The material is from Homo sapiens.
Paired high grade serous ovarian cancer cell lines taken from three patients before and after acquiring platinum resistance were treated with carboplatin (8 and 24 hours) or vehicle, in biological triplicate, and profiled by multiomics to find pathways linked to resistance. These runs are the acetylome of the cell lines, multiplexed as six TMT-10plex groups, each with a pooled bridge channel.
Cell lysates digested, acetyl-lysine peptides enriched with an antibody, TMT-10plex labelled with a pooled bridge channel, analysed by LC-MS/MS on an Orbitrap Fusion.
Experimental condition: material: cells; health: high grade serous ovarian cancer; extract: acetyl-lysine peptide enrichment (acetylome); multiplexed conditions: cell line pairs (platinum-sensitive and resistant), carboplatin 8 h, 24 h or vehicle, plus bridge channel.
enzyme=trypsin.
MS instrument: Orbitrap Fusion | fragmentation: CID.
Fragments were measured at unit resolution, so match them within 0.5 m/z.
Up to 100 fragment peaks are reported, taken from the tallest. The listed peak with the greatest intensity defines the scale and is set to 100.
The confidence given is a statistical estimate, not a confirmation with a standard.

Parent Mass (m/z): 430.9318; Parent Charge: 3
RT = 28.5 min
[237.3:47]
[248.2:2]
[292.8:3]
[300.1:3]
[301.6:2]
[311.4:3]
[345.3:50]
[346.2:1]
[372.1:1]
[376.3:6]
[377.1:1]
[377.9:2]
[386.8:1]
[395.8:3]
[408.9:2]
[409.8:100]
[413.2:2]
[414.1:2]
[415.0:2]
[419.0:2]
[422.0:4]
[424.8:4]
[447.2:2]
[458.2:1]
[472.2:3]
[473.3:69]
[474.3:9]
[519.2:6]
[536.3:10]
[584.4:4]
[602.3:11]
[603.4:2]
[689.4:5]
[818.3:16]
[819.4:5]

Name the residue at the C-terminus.
Lysine [K].

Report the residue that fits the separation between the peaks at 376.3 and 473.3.
Observed 97.0, residue mass 97.1, matched to proline (P).

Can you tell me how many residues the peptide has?
Peptide length = 7 residues.

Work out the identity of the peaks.
y2^2 at 237.3, b4^2 at 345.3, y1 at 376.3, y1+i at 377.1, b5^2 at 409.8, y2 at 473.3, y2+i at 474.3, b3 at 519.2, y3-H2O at 584.4, y3 at 602.3, y3+i at 603.4, b4 at 689.4, b5 at 818.3, b5+i at 819.4

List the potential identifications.
(+229.16)-AAFK(+42.01)EPK(+229.16)
Reliability: 0.98

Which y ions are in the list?
y1, y2 and y3.

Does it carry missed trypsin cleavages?
Missed sites: 0.

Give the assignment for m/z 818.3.
The peak at m/z 818.3 is the ion b5, which here means the first 5 residues (AAFKE), charge 1+.

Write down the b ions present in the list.
b3, b4 and b5.